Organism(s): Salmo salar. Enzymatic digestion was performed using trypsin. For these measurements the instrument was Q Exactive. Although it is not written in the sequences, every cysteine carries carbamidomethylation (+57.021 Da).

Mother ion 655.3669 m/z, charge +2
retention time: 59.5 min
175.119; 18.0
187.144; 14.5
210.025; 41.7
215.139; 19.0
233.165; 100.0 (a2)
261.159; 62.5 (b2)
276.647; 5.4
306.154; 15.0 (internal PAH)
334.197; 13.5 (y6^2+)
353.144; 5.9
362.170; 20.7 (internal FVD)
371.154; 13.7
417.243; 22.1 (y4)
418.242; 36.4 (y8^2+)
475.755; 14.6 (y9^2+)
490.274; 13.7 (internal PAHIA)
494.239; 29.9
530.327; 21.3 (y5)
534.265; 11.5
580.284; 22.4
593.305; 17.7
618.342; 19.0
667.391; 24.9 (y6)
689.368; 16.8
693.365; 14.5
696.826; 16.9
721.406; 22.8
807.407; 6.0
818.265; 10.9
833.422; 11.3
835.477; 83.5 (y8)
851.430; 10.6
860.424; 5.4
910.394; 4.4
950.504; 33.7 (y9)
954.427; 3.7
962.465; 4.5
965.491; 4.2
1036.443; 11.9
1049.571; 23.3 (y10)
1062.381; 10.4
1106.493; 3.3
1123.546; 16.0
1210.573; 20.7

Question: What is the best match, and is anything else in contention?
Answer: IFVDPAHIAQAK [0.99]